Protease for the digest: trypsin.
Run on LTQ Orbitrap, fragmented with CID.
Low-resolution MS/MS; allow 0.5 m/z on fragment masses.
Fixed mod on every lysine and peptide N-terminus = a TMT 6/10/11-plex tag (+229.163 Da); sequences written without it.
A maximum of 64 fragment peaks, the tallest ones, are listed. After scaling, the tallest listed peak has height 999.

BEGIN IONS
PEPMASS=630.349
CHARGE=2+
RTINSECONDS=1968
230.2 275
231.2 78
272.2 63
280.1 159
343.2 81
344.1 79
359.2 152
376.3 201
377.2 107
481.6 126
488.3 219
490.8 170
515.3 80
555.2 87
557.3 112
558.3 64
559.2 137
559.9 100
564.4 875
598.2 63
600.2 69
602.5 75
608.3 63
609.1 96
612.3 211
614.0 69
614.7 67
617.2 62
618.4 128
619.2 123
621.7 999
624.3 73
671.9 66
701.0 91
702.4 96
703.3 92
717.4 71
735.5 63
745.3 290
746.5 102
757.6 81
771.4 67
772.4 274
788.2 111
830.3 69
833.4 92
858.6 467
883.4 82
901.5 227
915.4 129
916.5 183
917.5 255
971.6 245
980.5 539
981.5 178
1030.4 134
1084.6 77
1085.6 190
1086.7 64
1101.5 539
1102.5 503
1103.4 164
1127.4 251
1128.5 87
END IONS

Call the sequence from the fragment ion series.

Precursor m/z = 630.349, charge = 2+, neutral mass = 1258.683 Da.

y ladder as read from the C-terminus, with water plus a proton (19.018) as the base:
y? 515.3: +496.3 = a gap that this step does not resolve
y? 772.4: +257.1 = a gap, perhaps A + W, or E + Q, or R + T
y? 901.5: +129.1 = E
The gap from the last y ion to the whole peptide (MH+) is 358.2, which corresponds to E with the terminal +229.16

b series, read from the N-terminus, beginning at a proton (1.007):
b1 359.2: +358.2 = E with the terminal +229.16
b2 488.3: +129.1 = E
b3 559.2: +70.9 = A
b4 745.3: +186.1 = W
b5 858.6: +113.3 = L/I
b6 971.6: +113.0 = L/I
b7 1085.6: +114.0 = N
MH+ - H2O - last b ion: 156.1 = R

Record: peptide EEAWLLNR, matched; mass 1258.687 Da, calculated. The ladders do not distinguish L from I.

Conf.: secure, 99%
Interpreted peaks:
272.2 → y2-NH3
359.2 → b1
488.3 → b2
515.3 → y4
559.2 → b3
621.7 → precursor-H2O++
717.4 → a4
745.3 → b4
746.5 → b4 M+1
772.4 → y6
858.6 → b5
901.5 → y7
971.6 → b6
1085.6 → b7
1086.7 → b7 M+1